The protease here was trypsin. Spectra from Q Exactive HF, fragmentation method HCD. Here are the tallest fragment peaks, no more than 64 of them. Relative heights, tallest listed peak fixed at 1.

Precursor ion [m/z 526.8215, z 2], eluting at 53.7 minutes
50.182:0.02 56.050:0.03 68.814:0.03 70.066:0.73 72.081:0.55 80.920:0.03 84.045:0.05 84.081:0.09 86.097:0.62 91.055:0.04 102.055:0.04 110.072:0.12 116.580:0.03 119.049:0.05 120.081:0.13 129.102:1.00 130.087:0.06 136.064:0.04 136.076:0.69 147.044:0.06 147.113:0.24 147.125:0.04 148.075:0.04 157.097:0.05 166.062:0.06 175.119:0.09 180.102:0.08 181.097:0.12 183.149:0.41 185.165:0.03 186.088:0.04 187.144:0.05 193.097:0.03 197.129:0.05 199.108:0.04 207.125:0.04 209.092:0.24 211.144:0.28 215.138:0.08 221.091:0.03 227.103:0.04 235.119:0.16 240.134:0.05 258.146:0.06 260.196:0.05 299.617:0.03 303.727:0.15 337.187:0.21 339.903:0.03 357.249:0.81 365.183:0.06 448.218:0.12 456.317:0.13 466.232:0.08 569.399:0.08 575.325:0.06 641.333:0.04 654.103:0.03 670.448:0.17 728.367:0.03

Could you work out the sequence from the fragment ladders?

The 2+ precursor ion, m/z 526.8215, has neutral mass 1051.628 Da.

y series from the C-terminal end, starting value H2O + H+ (19.018):
y1 147.113: +128.095 = K
y2 260.196: +113.083 = L/I
y3 357.249: +97.053 = P
y4 456.317: +99.068 = V
y5 569.399: +113.082 = L/I
y6 670.448: +101.049 = T
What remains between the final y ion and the whole peptide (MH+)? 382.19 = unidentified residues

Sequence with mass gaps: <382.19>TLVPLK. Read L as L or I.

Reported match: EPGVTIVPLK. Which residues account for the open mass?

- EPGV: calculated 382.185, observed 382.19
Whole peptide: calculated 1051.628 Da, measured 1051.628.

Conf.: 0.99
Identified fragments: 129.102 [y1-H2O], 357.249 [y3], 70.066 [immonium P], 86.097 [immonium L/I], 72.081 [immonium V], 183.149 [int. PL-CO], 211.144 [int. PL], 209.092 [b2-H2O], 147.113 [y1], 670.448 [y6], 456.317 [y4], 84.081 [immonium K-NH3], 569.399 [y5], 466.232 [b5-H2O], 215.138 [int. TI], 258.146 [int. GVT], 365.183 [b4-H2O], 130.087 [y1-NH3], 240.134 [int. GVT-H2O], 187.144 [int. TI-CO], 260.196 [y2], 157.097 [int. GV], 197.129 [int. VP], 84.045 [immonium E-H2O], 199.108 [a2], 227.103 [b2], 102.055 [a1]